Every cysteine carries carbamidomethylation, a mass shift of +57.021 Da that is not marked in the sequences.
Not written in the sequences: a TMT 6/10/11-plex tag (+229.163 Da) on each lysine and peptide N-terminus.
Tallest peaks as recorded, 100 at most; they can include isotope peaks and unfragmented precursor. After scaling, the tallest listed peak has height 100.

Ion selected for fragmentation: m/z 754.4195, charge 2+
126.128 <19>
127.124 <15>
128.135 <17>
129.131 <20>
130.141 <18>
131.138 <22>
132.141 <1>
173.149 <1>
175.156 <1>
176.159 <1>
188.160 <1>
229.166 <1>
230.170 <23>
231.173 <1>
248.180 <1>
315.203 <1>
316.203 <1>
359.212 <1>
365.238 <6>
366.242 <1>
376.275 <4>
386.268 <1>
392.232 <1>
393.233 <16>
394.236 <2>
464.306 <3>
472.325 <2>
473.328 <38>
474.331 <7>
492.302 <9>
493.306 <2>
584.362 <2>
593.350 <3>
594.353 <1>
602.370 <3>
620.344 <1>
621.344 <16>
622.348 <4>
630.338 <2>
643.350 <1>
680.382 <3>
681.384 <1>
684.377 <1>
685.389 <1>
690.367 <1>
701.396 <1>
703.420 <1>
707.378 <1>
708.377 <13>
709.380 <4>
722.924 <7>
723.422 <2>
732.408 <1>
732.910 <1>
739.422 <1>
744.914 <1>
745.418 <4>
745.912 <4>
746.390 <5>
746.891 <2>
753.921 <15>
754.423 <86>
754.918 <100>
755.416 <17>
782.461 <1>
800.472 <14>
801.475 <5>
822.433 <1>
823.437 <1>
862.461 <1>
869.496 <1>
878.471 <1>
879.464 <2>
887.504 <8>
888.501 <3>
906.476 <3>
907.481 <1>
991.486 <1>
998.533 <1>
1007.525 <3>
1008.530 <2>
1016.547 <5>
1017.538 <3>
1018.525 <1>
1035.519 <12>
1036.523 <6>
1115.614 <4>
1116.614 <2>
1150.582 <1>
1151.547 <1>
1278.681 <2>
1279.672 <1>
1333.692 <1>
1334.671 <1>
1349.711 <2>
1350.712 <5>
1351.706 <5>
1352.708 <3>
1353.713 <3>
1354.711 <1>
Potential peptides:
* YVESPTEPK (probable)
Molecular formula: C63[13C]8H112N12[15N]2O21
Calculated mass: 1506.8336 Da
Error: -6.0 ppm
Matched intensity: 86%
Bond coverage: 8 of 8
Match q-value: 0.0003
Precursor neutral mass: 1506.824 Da
Peak assignments:
mz,ion
754.918,parent 2+ iso1
754.423,parent 2+
473.328,y2
230.170,cleaved tag
131.138,reporter
129.131,reporter
126.128,reporter
130.141,reporter
128.135,reporter
755.416,parent 2+ iso2
621.344,b3
393.233,b1
127.124,reporter
800.472,y5
708.377,b4
1035.519,b7
492.302,b2
887.504,y6
474.331,y2 iso1
1036.523,b7 iso1
365.238,a1
1016.547,y7
801.475,y5 iso1
1115.614,y8
745.912,parent-NH3 2+
709.380,b4 iso1
622.348,b3 iso1
376.275,y1
745.418,parent-H2O 2+
888.501,y6 iso1
1007.525,a7
464.306,a2
906.476,b6
602.370,y3
593.350,a3
680.382,a4
1116.614,y8 iso1
394.236,b1 iso1
584.362,y3-H2O
493.306,b2 iso1
1008.530,a7 iso1
703.420,y4
231.173,cleaved tag iso1
998.533,y7-H2O
690.367,b4-H2O
907.481,b6 iso1
594.353,a3 iso1
782.461,y5-H2O
681.384,a4 iso1
869.496,y6-H2O
366.242,a1 iso1
132.141,reporter iso1

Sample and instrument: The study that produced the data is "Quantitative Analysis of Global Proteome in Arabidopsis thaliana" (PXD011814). Source organism: Arabidopsis thaliana. Conditions of this sample: material: seedling. Protease: trypsin. MS2 spectra: HCD, acquired on Q Exactive.